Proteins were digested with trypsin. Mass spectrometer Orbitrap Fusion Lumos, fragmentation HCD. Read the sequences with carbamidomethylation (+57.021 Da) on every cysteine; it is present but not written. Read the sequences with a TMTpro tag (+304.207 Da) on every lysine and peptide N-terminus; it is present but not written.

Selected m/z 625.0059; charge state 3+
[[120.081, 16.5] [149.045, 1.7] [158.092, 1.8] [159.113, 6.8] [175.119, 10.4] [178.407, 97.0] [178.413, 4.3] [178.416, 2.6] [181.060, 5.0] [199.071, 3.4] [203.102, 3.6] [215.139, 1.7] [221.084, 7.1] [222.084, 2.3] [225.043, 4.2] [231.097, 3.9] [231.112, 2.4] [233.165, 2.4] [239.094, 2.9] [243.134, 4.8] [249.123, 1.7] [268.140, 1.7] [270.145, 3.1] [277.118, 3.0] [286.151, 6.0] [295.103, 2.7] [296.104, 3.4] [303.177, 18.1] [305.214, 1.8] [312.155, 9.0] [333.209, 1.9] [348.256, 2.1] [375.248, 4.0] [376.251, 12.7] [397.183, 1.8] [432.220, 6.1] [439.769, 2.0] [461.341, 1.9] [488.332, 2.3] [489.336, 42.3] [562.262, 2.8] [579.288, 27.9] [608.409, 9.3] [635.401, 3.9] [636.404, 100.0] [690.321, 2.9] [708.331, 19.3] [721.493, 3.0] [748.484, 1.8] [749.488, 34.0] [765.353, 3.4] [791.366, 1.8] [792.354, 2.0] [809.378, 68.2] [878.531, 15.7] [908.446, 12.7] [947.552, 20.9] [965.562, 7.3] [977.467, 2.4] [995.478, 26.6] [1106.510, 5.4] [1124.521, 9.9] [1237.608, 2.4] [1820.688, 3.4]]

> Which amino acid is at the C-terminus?
R, arginine.

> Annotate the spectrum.
175.119 y1 +R, 303.177 y2 +Q, 432.220 y3 +E, 579.288 y4 +F, 708.331 y5 +E, 809.378 y6 +T, 908.446 y7 +V, 995.478 y8 +S, 1124.521 y9 +E, 1237.608 y10 +L, 376.251 b1 +A, 489.336 b2 +L, 636.404 b3 +F, 749.488 b4 +L, 878.531 b5 +E, 965.562 b6 +S, 158.092 y1-NH3, 286.151 y2-NH3, 562.262 y4-NH3, 690.321 y5-H2O, 791.366 y6-H2O, 792.354 y6-NH3, 977.467 y8-H2O, 1106.510 y9-H2O, 947.552 b6-H2O, 348.256 a1, 461.341 a2, 608.409 a3, 721.493 a4, 203.102 int. TE-CO, 215.139 int. LE-CO, 231.097 int. TE, 243.134 int. LE, 249.123 int. EF-CO, 277.118 int. EF, 120.081 imm F, 305.214 intact tag

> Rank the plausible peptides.
ALFLESVTEFEQR [confident, 99%]